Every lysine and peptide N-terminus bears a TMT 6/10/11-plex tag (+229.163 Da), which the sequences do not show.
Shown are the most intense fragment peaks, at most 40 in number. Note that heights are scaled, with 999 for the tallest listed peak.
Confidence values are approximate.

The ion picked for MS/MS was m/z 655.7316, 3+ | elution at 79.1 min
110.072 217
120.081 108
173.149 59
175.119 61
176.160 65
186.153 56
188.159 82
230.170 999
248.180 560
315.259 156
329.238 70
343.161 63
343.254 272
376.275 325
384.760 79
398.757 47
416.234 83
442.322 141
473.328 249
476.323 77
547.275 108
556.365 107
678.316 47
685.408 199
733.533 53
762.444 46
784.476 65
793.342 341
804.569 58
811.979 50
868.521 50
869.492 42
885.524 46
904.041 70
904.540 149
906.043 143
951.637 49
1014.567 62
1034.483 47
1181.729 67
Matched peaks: 120.081: immonium F, 230.170: intact tag, 315.259: a1, 343.161: int VNE, 343.254: b1, 376.275: y1, 442.322: b2, 476.323: y4++, 556.365: b3, 685.408: b4, 733.533: y2, 762.444: y9++, 784.476: b5, 804.569: y3, 811.979: y10++, 885.524: b6, 951.637: y4, 1014.567: b7, 1181.729: y6
Assignment: LVNEVTEFAKK (near certain)
Modifications: only the fixed ones
Molecular formula: C82[13C]12H156N17[15N]3O24
Calculated monoisotopic mass: 1964.1915 Da
Intensity explained: 53%
Protein's organism: Equus caballus
Precursor neutral mass: 1964.173 Da

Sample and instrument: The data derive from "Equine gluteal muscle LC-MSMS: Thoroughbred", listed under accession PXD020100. The origin of the sample is Equus caballus. Recorded for this sample: strain: Thoroughbred; material: gluteus medius muscle; mixed groups: 5 RER-susceptible and 5 control horses in one TMT11 multiplex. Digestion protease: trypsin. Instrument used: Q Exactive HF.